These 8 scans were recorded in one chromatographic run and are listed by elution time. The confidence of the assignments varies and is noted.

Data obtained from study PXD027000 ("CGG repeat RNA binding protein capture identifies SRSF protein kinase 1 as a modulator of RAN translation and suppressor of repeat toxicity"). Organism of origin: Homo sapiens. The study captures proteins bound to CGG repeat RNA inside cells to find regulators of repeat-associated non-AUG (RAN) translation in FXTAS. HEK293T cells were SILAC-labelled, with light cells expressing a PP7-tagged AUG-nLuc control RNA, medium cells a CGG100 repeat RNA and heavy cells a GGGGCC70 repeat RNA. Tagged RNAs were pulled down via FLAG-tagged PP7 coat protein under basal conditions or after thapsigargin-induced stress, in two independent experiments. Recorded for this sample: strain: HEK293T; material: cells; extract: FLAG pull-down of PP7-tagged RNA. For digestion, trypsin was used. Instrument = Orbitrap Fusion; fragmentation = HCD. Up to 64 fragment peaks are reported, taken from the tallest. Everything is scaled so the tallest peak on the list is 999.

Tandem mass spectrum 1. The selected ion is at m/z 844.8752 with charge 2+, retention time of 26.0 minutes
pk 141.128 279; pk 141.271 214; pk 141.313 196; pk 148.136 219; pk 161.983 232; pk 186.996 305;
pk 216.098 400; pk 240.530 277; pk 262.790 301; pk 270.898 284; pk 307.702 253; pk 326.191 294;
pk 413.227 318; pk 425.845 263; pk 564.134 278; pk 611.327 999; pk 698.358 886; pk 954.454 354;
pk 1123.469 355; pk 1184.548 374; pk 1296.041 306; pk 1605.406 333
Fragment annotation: y4 326.191, y5 +S 413.227, y7 +PT 611.327, y8 +S 698.358, y12 1184.548, b2 +SQ 216.098
Assignment: SQSSDTEQQSPTSGGGK[Label:13C(6)15N(2)]
Confidence: 90%
Other contenders: none in contention
Theoretical neutral mass: 1687.7376 Da
Bond coverage: 6 of 16
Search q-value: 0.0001
Organism: Homo sapiens
Precursor neutral mass: 1687.736 Da

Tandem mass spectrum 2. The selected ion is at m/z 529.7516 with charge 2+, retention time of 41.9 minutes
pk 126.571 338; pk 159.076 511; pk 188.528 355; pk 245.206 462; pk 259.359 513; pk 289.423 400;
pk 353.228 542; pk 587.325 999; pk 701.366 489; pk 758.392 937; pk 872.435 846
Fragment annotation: y3 +ATR[Label:13C(6)] 353.228, y5 +SF 587.325, y6 +N 701.366, y7 +G 758.392, y8 +N 872.435, a2 159.076
Assignment: DANGNSFATR[Label:13C(6)]
Confidence: 99%
Other contenders: none in contention
Theoretical neutral mass: 1057.4884 Da
Bond coverage: 5 of 9
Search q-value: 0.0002
Precursor neutral mass: 1057.489 Da

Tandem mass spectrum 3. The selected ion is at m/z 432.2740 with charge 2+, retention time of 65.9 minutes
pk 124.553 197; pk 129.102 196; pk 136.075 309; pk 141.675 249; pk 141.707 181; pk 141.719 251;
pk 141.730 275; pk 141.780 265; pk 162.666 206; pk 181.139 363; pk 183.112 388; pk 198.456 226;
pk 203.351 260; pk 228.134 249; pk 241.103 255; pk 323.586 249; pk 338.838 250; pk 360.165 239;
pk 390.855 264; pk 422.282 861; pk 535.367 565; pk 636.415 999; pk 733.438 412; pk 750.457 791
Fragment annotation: y1 +R[Label:13C(6)] 181.139, y3 +LQ 422.282, y4 +L 535.367, y5 +T 636.415, y6 +N 750.457, b2 +LN 228.134
Assignment: LNTLLQR[Label:13C(6)]
Confidence: 99%
Other contenders: none in contention
Theoretical neutral mass: 862.5332 Da
Bond coverage: 5 of 6
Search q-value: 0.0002
Precursor neutral mass: 862.533 Da

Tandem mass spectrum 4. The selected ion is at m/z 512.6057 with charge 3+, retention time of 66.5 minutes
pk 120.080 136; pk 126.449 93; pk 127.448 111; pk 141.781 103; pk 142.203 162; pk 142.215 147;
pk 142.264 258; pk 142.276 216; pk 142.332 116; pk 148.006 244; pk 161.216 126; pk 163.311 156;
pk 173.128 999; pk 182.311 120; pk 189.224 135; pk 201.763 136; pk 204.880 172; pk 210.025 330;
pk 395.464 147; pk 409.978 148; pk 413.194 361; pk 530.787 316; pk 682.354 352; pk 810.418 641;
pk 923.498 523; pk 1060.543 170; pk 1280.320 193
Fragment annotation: y6 682.354, y7 +Q 810.418, y8 +I 923.498, y9 +H 1060.543, y9++ 530.787, a2 173.128, internal-FQH 413.194, immonium F 120.080
Assignment: SIFQHIQSAQSQR[Label:13C(6)]
Confidence: 70%
Other contenders: something unlisted (confidence 30%)
Precursor neutral mass: 1534.795 Da

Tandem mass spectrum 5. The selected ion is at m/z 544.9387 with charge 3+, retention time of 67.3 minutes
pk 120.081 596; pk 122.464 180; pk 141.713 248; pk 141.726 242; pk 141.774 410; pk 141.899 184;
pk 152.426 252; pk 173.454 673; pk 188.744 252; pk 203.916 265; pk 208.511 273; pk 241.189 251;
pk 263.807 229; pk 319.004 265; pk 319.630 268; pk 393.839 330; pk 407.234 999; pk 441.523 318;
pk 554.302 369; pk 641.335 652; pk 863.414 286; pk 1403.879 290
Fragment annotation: y3 +PER[Label:13C(6)] 407.234, y4 +F 554.302, y5 +S 641.335, b7 863.414, immonium F 120.081
Assignment: K[Label:2H(4)]TEELEEESFPER[Label:13C(6)]
Confidence: 85%
Other contenders: something unlisted (confidence 15%)
Theoretical neutral mass: 1631.7924 Da
Bond coverage: 4 of 12
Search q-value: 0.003
Organism: Homo sapiens
Precursor neutral mass: 1631.794 Da

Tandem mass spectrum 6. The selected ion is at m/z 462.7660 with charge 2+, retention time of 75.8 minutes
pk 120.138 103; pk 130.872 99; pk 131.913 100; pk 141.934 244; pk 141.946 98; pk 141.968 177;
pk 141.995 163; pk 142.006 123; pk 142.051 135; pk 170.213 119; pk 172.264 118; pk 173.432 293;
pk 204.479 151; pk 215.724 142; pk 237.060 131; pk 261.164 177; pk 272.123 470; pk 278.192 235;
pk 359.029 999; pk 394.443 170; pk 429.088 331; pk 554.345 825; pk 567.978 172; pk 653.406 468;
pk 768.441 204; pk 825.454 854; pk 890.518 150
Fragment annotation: y2 +PR[Label:13C(6)] 278.192, y4 +YI 554.345, y5 +V 653.406, y6 +D 768.441, y7 +G 825.454, b3 +VGD 272.123, y2-NH3 261.164
Assignment: VGDVYIPR[Label:13C(6)]
Confidence: 99%
Other contenders: none in contention
Theoretical neutral mass: 923.5172 Da
Bond coverage: 5 of 7
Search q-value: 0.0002
Precursor neutral mass: 923.517 Da

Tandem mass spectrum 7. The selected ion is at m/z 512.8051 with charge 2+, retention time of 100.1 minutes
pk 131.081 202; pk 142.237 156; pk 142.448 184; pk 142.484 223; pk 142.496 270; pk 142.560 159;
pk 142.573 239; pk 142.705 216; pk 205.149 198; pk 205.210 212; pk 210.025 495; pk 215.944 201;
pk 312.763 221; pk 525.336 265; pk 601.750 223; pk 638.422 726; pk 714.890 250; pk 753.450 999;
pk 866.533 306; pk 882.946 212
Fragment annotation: y4 525.336, y5 +L 638.422, y6 +D 753.450, y7 +L 866.533, a2 131.081
Assignment: GTLDLQVIR[Label:13C(6)15N(4)]
Confidence: 99%
Other contenders: none in contention
Theoretical neutral mass: 1023.5952 Da
Bond coverage: 4 of 8
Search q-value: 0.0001
Organism: Homo sapiens
Precursor neutral mass: 1023.596 Da

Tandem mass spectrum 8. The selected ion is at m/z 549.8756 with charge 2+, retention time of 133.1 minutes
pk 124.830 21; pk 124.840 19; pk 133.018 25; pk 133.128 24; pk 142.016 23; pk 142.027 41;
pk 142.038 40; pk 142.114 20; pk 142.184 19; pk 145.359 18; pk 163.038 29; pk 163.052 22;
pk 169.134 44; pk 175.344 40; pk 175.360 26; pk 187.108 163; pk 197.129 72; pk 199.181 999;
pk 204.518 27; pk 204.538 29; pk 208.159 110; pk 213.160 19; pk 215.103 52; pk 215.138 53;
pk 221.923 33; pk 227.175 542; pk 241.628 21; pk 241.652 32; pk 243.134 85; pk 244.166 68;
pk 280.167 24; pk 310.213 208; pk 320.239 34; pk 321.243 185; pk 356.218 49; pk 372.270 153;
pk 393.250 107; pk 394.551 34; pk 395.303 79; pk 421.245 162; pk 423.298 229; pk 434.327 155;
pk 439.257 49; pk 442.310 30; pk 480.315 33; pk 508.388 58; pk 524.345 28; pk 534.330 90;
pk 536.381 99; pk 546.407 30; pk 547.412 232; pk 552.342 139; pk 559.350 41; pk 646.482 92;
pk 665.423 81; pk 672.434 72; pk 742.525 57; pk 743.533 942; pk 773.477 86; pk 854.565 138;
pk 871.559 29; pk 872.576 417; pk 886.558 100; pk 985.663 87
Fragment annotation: y2 +GK[Label:2H(4)] 208.159, y3 +L 321.243, y4 +L 434.327, y5 +L 547.412, y6 +V 646.482, y7 +P 743.533, y7++ 372.270, y8 +E 872.576, y9 +L 985.663, b2 +LL 227.175, b3 +E 356.218, b5 +PV 552.342, b6 +L 665.423, y1-H2O 133.128, y8-H2O 854.565, b5-H2O 534.330, a2 199.181, a5 524.345, internal-PV-CO 169.134, internal-PV 197.129, internal-VL 213.160, internal-LE-CO 215.138, internal-LE 243.134, internal-PVL 310.213, internal-PVLL 423.298, internal-LEPV 439.257, internal-PVLLL 536.381
Assignment: LLEPVLLLGK[Label:2H(4)]
Confidence: 99%
Other contenders: none in contention
Theoretical neutral mass: 1097.7362 Da
Bond coverage: 8 of 9
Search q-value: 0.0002
Organism: Homo sapiens
Precursor neutral mass: 1097.737 Da